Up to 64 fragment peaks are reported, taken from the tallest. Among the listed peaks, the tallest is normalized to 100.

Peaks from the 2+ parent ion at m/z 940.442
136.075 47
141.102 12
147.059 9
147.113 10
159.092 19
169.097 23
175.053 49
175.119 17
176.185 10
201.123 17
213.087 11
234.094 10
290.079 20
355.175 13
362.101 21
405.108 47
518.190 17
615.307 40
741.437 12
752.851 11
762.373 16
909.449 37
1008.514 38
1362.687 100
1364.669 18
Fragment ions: y1 175.12 | y5 615.31 | y6 762.37 | y7 909.45 | y8 1008.51 | y11 1362.69 | b1 175.05 | b2 290.08 | b3 405.11 | b4 518.19 | a1 147.06 | int(PA-CO) 141.10 | int(PA) 169.10 | int(PD) 213.09 | int(PAW) 355.18 | imm W 159.09
ID: [Carbamyl]-MDDLPAWVFFPDVER
How sure: fairly confident
Intensity explained: 75%
Backbone bonds with an ion: 9 of 14
Protein's organism: Nematostella vectensis
Precursor neutral mass: 1878.869 Da

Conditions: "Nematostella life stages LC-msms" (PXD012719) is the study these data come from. Sample organism: Nematostella vectensis. The digesting enzyme was trypsin. Mass spectrometer: Q Exactive. Processing: isotope clusters collapsed and converted to charge 1; other peaks left as measured.